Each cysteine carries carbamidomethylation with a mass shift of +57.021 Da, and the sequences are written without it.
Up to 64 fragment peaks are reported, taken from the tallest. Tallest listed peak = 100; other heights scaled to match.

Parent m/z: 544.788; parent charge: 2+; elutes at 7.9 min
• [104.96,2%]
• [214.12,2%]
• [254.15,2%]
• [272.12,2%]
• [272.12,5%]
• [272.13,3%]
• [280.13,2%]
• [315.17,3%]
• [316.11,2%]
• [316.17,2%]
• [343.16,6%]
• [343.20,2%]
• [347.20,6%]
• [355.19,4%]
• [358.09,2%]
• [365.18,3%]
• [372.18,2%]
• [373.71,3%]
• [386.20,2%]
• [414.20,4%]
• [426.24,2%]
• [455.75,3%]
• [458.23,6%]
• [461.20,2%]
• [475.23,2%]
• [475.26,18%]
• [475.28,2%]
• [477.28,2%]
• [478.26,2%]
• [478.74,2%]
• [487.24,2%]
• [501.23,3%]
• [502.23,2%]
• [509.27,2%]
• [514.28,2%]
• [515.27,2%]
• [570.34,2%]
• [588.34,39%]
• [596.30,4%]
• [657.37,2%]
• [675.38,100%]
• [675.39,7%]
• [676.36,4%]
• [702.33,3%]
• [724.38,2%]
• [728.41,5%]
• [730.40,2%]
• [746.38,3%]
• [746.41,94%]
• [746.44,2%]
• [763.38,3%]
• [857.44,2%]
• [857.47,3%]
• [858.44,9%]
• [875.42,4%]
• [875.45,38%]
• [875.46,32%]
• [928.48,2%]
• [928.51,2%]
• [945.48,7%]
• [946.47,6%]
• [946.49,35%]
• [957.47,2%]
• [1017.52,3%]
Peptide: AAAEASIQTAR
Certainty: 0.99
Modified residues: none; Molecular formula: C44H77N15O17; Monoisotopic mass: 1087.5622 Da; Share of listed intensity explained: 72%; Bonds covered: 8 of 10; Organism: Caulobacter vibrioides; Specificity: one end was not made by the enzyme; Residues whose order the peaks leave open: T9-R11
Matched peaks: 347.20 = y3, 475.26 = y4, 588.34 = y5, 675.38 = y6, 746.41 = y7, 373.71 = y7++, 875.46 = y8, 946.49 = y9, 1017.52 = y10, 509.27 = y10++, 214.12 = b3, 343.16 = b4, 414.20 = b5, 501.23 = b6, 458.23 = y4-NH3, 570.34 = y5-H2O, 657.37 = y6-H2O, 728.41 = y7-H2O, 857.44 = y8-H2O, 928.48 = y9-H2O, 596.30 = b7-H2O, 315.17 = a4, 386.20 = a5, 272.12 = int AAE, 343.20 = int IQT

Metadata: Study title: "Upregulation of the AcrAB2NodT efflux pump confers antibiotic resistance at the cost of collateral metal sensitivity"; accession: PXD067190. Sample species: Caulobacter vibrioides. Exponential cultures treated 1 h with 190 µM CuSO4, fixed in paraformaldehyde, lysed by cell disruption with SDS; FASP digestion; nanoElute C18 nano-LC on timsTOF Pro with PASEF acquisition. Experimental condition: material: whole cells (total protein fraction). The protein sample was treated with trypsin for digestion. Measured on timsTOF Pro.